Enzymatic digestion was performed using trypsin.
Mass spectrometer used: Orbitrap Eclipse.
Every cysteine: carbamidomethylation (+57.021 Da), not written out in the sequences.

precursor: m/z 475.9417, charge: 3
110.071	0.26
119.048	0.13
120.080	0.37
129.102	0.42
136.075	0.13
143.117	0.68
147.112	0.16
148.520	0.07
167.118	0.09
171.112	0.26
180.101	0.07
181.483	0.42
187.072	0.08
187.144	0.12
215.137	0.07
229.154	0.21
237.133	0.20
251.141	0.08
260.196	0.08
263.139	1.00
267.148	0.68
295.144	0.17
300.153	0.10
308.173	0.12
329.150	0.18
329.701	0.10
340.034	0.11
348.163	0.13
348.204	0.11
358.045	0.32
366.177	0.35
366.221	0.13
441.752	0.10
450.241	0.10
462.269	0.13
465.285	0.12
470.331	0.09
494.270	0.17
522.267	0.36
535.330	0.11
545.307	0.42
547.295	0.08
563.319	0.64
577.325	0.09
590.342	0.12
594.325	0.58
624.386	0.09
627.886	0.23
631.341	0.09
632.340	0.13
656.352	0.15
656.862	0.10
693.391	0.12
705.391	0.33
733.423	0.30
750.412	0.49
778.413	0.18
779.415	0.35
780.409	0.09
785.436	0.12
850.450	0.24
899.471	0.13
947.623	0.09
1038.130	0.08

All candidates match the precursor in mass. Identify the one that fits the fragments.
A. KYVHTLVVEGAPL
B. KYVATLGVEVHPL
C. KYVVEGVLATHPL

Choice B, KYVATLGVEVHPL. Per candidate, the matched b and y ions number 1 for A, 8 for B and 2 for C.

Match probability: 99%
Fragment ions: 563.32 is b5, 594.33 is y5, 750.41 is y7, 545.31 is b5-H2O, 366.18 is int EVH, 733.42 is b7, 110.07 is H immonium, 229.15 is y2, 136.08 is Y immonium, 462.27 is b4, 348.16 is int EVH-H2O, 693.39 is y6, 465.29 is y4, 348.20 is y3-H2O, 329.70 is b6-H2O^2